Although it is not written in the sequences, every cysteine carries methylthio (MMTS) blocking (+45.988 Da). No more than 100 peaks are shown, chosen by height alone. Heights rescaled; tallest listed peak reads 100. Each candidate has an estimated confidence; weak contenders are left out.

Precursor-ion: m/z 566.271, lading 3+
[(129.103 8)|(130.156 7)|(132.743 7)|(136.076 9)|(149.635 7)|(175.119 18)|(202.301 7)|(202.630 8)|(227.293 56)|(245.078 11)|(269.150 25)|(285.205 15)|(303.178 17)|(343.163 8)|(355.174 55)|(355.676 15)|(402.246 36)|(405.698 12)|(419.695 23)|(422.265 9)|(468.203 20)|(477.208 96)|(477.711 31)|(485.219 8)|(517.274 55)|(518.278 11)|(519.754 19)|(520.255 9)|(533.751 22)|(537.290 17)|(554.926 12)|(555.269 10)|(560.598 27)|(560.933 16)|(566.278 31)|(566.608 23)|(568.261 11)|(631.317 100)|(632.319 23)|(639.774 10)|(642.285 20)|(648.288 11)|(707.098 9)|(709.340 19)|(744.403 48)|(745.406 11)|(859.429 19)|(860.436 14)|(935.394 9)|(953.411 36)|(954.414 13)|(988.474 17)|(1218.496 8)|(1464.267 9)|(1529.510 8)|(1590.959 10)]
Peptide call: RKHDGDEDLNDVQR (prob. 0.99)
Modifications: none; Monoisotopic mass: 1695.7925 Da; Intensity explained: 74%; Cleavages seen: 11 of 13; Residues the ladder does not order: R1-K2, G5-D6
Matched peaks:
m/z 175.12: y1
m/z 303.18: y2
m/z 402.25: y3
m/z 517.27: y4
m/z 631.32: y5
m/z 744.40: y6
m/z 859.43: y7
m/z 988.47: y8
m/z 285.21: b2
m/z 422.27: b3
m/z 537.29: b4
m/z 269.15: b4²⁺
m/z 709.34: b6
m/z 355.17: b6²⁺
m/z 419.70: b7²⁺
m/z 953.41: b8
m/z 477.21: b8²⁺
m/z 533.75: b9²⁺
m/z 648.29: b11²⁺
m/z 202.63: b3-H2O²⁺
m/z 935.39: b8-H2O
m/z 468.20: b8-H2O²⁺
m/z 639.77: b11-NH3²⁺
m/z 560.60: p-NH3³⁺
m/z 245.08: DE internal
m/z 343.16: DLN internal
m/z 355.68: b6²⁺ iso1
m/z 477.71: b8²⁺ iso1
m/z 518.28: y4 iso1
m/z 560.93: p-NH3³⁺ iso1
m/z 632.32: y5 iso1
m/z 745.41: y6 iso1
m/z 860.44: y7 iso1
m/z 954.41: b8 iso1

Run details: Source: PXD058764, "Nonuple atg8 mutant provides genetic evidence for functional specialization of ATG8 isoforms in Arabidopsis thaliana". Material from Arabidopsis thaliana was analysed. Sample details: strain: Col-0; material: seedlings, 7-day-old; extract: streptavidin pull-down of biotinylated proteins, on-bead trypsin digest. Enzyme used for proteolysis: trypsin. Acquired on Orbitrap Exploris 480 with HCD.